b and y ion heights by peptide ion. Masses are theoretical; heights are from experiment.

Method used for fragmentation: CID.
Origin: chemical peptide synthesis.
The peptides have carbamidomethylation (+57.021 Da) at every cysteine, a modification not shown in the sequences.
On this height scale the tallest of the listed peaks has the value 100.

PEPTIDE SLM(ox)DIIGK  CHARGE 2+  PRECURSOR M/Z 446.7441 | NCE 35
746.375 : 4 (b7)
692.365 : 100 (y6)
689.354 : 12 (b6)
576.270 : 9 (b5)
545.329 : 23 (y5)
463.186 : 3 (b4)
430.302 : 4 (y4)
403.228 : 7 (y7++)
348.159 : 4 (b3)
346.686 : 9 (y6++)
317.218 : 10 (y3)
215.655 : 1 (y4++)
204.134 : 17 (y2)
201.123 : 18 (b2)
147.113 : 1 (y1)

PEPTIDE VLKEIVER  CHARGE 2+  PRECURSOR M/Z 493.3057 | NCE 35
886.536 : 3 (y7)
811.492 : 4 (b7)
773.452 : 37 (y6)
682.450 : 3 (b6)
645.357 : 59 (y5)
583.381 : 4 (b5)
516.314 : 25 (y4)
470.297 : 18 (b4)
443.771 : 53 (y7++)
403.230 : 11 (y3)
387.229 : 100 (y6++)
341.255 : 3 (b3)
304.162 : 5 (y2)
213.160 : 8 (b2)
175.119 : 3 (y1)

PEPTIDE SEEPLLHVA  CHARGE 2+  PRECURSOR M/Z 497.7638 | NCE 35
806.404 : 5 (b7)
778.446 : 53 (y7)
669.345 : 18 (b6)
649.403 : 100 (y6)
556.261 : 3 (b5)
552.350 : 4 (y5)
454.248 : 9 (y8++)
453.240 : 20 (b8++)
443.177 : 2 (b4)
439.266 : 14 (y4)
389.727 : 11 (y7++)
346.124 : 48 (b3)
326.182 : 25 (y3)
325.205 : 3 (y6++)
276.679 : 2 (y5++)
217.082 : 55 (b2)
189.123 : 14 (y2)

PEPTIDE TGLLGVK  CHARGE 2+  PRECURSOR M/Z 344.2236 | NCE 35
586.392 : 58 (y6)
541.334 : 9 (b6)
529.371 : 100 (y5)
442.266 : 3 (b5)
416.287 : 95 (y4)
385.245 : 14 (b4)
303.203 : 59 (y3)
293.700 : 2 (y6++)
272.160 : 46 (b3)
265.189 : 8 (y5++)
246.181 : 4 (y2)
159.076 : 43 (b2)
147.113 : 14 (y1)

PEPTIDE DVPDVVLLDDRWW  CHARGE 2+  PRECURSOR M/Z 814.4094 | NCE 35
1423.722 : 17 (b12)
1413.716 : 2 (y11)
1316.663 : 2 (y10)
1237.642 : 21 (b11)
1201.636 : 3 (y9)
1102.568 : 9 (y8)
1081.541 : 2 (b10)
1003.500 : 14 (y7)
966.514 : 3 (b9)
890.416 : 15 (y6)
851.487 : 13 (b8)
777.331 : 22 (y5)
756.896 : 3 (y12++)
738.403 : 11 (b7)
712.364 : 11 (b12++)
707.362 : 100 (y11++)
662.305 : 6 (y4)
658.835 : 10 (y10++)
625.319 : 8 (b6)
619.325 : 4 (b11++)
601.322 : 5 (y9++)
551.788 : 3 (y8++)
547.278 : 4 (y3)
526.251 : 5 (b5)
391.176 : 6 (y2)
312.155 : 1 (b3)